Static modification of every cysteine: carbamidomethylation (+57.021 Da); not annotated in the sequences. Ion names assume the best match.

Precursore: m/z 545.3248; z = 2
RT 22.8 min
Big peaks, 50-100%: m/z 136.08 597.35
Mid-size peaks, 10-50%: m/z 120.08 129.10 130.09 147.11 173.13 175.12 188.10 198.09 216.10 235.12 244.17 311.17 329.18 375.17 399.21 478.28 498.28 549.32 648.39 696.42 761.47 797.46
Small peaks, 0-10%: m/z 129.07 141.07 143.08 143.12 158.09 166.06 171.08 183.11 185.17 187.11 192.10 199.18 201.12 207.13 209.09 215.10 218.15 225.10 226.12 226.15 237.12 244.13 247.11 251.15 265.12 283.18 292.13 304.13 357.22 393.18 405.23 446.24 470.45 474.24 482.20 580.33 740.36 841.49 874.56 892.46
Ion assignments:
147.11 → y1
244.17 → y2
478.28 → y4
549.32 → y5
648.39 → y6
761.47 → y7
874.56 → y8
216.10 → b2
329.18 → b3
129.10 → y1-H2O
130.09 → y1-NH3
226.15 → y2-H2O
198.09 → b2-H2O
311.17 → b3-H2O
188.10 → a2
405.23 → int(VAPH)
Peptide: NTIIVAPHPK
Est. probability: 99%
Molecular formula: C50H84N14O13
Theoretical neutral mass: 1088.6342 Da
Share of listed intensity explained: 32%
Cleavages seen: 7 of 9

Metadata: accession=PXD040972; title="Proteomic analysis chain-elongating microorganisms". A chain-elongating enrichment culture dominated by Clostridium kluyveri was grown in batch bioreactors with ethanol as the only substrate (or with added acetate or butyrate) to test whether the catabolic stoichiometry shifts, for example to direct ethanol-to-hexanoate conversion. Whole-cell shotgun proteomics compared biomass from the inoculum with samples taken at the start of later metabolic phases of the ethanol-only batch, each injected in technical replicate. Experimental condition: organism: Clostridium kluyveri-dominated enrichment culture; material: cell pellet; medium: mineral medium. Proteolytic enzyme: trypsin. For these measurements the instrument was Q Exactive and fragmentation was done by HCD.